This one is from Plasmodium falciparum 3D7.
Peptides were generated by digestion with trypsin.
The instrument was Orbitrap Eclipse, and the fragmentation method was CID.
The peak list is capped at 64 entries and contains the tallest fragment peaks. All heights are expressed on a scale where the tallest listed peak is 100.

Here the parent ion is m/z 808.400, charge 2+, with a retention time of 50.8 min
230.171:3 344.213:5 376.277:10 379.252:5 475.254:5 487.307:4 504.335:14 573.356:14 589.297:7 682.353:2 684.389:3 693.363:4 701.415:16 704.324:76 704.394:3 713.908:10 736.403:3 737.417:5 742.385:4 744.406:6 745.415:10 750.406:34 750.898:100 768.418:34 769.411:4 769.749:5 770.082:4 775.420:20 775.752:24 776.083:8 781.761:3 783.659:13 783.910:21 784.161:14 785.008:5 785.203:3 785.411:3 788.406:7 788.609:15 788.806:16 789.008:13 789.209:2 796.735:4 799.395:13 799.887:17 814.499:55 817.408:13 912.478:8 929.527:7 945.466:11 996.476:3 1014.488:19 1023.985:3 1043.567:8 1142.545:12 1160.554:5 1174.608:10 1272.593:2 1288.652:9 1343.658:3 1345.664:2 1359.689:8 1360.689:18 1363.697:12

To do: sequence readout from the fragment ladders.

Converting the precursor at m/z 808.400 (2+) to neutral mass gives 1614.785 Da.

y series, read from the C-terminus, starting from water plus a proton (19.018):
y1 376.277: +357.259 = K(+229.16)
y2 504.335: +128.058 = Q
y? 799.395: +295.060 = residues not identified by this step
y? 912.478: +113.083 = L/I
y? 1272.593: +360.115 = residues not identified by this step
Between the last y ion and the whole peptide (MH+): 343.20 = N with the terminal +229.16

b series from the N-terminal end, starting value H+ (1.007):
b1 344.213: +343.206 = N with the terminal +229.16
b2 475.254: +131.041 = M
b3 589.297: +114.043 = N
b4 704.324: +115.027 = D
b5 817.408: +113.084 = L/I
b6 945.466: +128.058 = Q
Step from the last b ion to MH+ less water: 652.32 = residues not identified by this step

b 945.466 plus y 504.335 differs from the neutral mass plus two protons by 167.00 = S(+79.97)

The peptide [TMT6plex]-NMNDIQS[Phospho]QK[TMT6plex] is the match, with a theoretical mass of 1614.784 Da. Note that the steps do not separate L from I.

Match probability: 0.99
Identified fragments:
230.171  cleaved tag
344.213  b1
376.277  y1
475.254  b2
487.307  y2-NH3
504.335  y2
573.356  y3-H3PO4
589.297  b3
701.415  y4-H3PO4
704.324  b4
799.395  y4
799.887  parent-NH3(2+)
814.499  y5-H3PO4
817.408  b5
912.478  y5
929.527  y6-H3PO4
945.466  b6
1014.488  b7-H3PO4
1043.567  y7-H3PO4
1142.545  b8-H3PO4
1174.608  y8-H3PO4
1272.593  y8